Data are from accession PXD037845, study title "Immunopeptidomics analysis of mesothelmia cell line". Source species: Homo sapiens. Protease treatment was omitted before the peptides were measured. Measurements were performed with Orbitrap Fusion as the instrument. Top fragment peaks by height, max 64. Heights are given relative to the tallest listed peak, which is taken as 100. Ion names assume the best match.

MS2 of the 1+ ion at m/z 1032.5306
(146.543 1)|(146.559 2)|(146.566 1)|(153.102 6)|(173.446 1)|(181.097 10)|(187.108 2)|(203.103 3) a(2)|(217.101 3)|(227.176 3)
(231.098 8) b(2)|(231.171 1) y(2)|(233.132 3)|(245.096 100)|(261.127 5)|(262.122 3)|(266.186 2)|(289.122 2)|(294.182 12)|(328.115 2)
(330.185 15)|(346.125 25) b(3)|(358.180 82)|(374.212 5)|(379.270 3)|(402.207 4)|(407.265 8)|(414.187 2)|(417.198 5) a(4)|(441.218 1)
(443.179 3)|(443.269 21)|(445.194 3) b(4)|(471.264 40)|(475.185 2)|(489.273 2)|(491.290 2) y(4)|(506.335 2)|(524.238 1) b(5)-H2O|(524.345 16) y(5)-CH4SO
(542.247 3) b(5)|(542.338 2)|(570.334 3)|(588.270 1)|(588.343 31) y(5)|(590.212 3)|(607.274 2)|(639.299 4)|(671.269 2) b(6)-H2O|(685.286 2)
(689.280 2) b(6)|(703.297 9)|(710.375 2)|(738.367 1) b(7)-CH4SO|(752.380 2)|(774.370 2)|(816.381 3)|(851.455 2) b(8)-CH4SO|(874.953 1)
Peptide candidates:
1. TEDVPM(ox)ILV: almost certain
Elemental formula: C45H77N9O16S
Theoretical neutral mass: 1031.5209 Da
Precursor error: +2.3 ppm
Matched intensity: 21%
Cleavages seen: 6 of 8
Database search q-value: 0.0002
From protein: Ras-related protein Rap-1A (RAP1A, P62834)
Protein's organism: Homo sapiens
Stretches of unproven order: T1-E2, L8-V9